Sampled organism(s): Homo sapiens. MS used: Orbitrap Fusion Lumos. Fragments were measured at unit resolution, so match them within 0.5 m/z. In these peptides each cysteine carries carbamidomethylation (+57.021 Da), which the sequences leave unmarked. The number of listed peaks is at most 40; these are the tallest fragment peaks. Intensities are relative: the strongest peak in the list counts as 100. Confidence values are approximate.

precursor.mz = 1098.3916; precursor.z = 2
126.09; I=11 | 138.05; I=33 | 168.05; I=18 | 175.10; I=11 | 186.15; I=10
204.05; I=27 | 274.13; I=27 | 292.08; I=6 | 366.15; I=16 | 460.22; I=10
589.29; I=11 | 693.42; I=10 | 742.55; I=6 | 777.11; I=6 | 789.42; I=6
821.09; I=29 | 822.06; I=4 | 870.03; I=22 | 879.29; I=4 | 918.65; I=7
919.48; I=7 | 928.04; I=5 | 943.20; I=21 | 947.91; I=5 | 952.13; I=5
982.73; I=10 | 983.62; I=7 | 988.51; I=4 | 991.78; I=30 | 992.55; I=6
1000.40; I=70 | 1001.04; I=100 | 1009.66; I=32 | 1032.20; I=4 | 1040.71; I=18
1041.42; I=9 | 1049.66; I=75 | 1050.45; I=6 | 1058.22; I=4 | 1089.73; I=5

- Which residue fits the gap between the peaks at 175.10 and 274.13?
  The interval measures 99.03 and matches valine (V), residue mass 99.07.

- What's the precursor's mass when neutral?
  2194.769 Da = 2 × (m/z − 1.00728).

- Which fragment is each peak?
  y1 175.10, y2 274.13, y4 460.22, y5 589.29, y13-H3PO4^2 693.42, y13^2 742.55, y7 789.42, y16-H3PO4^2 870.03, y18-H3PO4^2 991.78, precursor-H3PO4^2 1049.66

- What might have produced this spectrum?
  DEDGES(ph)GGQRS(ph)EAEEGEVR
Assignment confidence: near certain, 99%

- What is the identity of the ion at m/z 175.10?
  It is y1 at m/z 175.10: the last residue (R), charge 1+.

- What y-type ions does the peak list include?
  y1, y2, y4, y5, y7 and y13.